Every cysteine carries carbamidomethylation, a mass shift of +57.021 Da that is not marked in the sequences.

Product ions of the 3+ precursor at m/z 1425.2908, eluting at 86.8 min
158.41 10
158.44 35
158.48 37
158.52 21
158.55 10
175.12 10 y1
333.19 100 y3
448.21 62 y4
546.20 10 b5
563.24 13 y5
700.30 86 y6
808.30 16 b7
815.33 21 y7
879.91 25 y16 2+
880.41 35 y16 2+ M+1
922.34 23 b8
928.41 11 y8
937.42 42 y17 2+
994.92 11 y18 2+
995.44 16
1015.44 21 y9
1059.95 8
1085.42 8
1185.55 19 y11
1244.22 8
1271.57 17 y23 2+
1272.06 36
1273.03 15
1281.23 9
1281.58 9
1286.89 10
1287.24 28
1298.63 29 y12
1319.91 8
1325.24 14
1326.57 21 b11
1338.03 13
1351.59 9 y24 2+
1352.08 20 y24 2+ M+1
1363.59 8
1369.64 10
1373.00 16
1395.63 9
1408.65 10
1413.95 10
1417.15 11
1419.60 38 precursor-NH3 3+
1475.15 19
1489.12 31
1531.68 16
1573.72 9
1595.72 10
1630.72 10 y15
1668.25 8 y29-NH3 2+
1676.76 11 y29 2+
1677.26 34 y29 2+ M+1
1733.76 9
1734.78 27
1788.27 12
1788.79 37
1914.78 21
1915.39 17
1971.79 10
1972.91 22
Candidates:
  VSDDEFN[+0.9840]NYKLVFCPQQAEDDKCGDIGISIDHDDGTR | low, 60%
  VSDDEFNN[+0.9840]YKLVFCPQQAEDDKCGDIGISIDHDDGTR | very low, 10%
  VSDDEFNNYKLVFCPQ[+0.9840]QAEDDKCGDIGISIDHDDGTR | very low, 10%
  VSDDEFNNYKLVFCPQQ[+0.9840]AEDDKCGDIGISIDHDDGTR | very low, 10%
The fragments leave the site open.
Neutral mass: 4272.851 Da

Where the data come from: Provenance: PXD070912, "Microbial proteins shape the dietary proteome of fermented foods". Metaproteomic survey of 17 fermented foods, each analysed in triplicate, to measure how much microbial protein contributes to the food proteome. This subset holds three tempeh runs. Conditions of this sample: material: tempeh; extract: SDS lysate, S-Trap tryptic peptides. Proteins were digested with trypsin. Fragmentation: HCD; instrument: Orbitrap Exploris 480.